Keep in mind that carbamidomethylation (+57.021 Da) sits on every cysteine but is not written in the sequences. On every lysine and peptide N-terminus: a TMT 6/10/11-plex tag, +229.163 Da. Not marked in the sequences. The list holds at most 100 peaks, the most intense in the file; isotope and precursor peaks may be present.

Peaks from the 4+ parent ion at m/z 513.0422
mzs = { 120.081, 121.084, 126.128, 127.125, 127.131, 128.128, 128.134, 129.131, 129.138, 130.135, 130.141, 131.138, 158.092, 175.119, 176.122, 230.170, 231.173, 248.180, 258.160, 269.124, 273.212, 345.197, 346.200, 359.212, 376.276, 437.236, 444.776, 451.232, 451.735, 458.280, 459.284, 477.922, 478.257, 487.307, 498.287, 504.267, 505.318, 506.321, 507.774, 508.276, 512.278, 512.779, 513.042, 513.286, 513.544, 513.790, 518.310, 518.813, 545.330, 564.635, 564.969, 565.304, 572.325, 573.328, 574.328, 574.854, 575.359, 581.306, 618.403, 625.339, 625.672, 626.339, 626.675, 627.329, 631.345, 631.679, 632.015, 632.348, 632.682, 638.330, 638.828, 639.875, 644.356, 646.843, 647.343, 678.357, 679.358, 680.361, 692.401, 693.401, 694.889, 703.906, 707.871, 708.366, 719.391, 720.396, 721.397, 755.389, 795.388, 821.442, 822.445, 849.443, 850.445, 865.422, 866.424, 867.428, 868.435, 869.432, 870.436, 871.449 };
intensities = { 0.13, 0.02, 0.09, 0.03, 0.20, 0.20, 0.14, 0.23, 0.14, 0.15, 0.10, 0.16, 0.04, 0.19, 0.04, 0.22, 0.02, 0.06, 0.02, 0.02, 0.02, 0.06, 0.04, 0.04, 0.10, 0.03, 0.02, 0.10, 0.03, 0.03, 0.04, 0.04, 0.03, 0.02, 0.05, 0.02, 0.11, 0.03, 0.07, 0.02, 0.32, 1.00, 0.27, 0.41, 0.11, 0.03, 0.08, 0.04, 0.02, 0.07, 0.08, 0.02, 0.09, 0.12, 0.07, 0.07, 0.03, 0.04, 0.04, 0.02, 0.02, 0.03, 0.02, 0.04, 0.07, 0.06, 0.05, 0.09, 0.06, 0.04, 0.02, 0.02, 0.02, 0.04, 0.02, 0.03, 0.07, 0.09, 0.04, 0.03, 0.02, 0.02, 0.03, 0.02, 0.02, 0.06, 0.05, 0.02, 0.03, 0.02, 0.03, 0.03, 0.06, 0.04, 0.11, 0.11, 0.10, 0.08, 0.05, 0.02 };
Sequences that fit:
1. EREQELFNRIEK (0.99)
Modified residues: only the fixed ones
Chemical formula: C84[13C]8H151N23[15N]2O27
Theoretical neutral mass: 2048.1420 Da
Mass error: -1.1 ppm
Share of listed intensity explained: 43%
Bond coverage: 10 of 11
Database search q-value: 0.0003
Protein's organism: Homo sapiens
Residues the ladder does not order: Q4-E5
Peak labels: 120.08: imm(F), 121.08: imm(F) isotope, 126.13: reporter, 127.13: reporter, 127.13: reporter, 128.13: reporter, 128.13: reporter, 129.13: reporter, 129.14: reporter, 130.14: reporter, 130.14: reporter, 131.14: reporter, 230.17: intact tag, 231.17: intact tag isotope, 258.16: b2++, 359.21: b1, 376.28: y1, 444.78: y5++, 451.23: b5++, 451.74: b5++ isotope, 477.92: b9+++, 478.26: b9+++ isotope, 487.31: y2-H2O, 498.29: b2-NH3, 505.32: y2, 506.32: y2 isotope, 507.77: b6++, 508.28: b6++ isotope, 513.04: precursor++++, 518.31: y6++, 518.81: y6++ isotope, 574.85: y7++, 575.36: y7++ isotope, 581.31: b7++, 618.40: y3, 626.34: b3-H2O, 627.33: b3-NH3, 638.33: b8++, 638.83: b8++ isotope, 644.36: b3, 694.89: y9-NH3++, 707.87: b9-NH3++, 708.37: b9-NH3++ isotope, 755.39: b4-NH3

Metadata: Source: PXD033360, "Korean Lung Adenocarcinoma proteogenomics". Taxon: Homo sapiens. The sample: material: lung tissue; clinical group: never-smoker lung adenocarcinoma without EGFR or ALK alteration; extract: tryptic peptides, high-pH reversed-phase fraction, global proteome; fraction: 5. The protease here was trypsin. The instrument in this experiment was Q Exactive; ions were fragmented by HCD.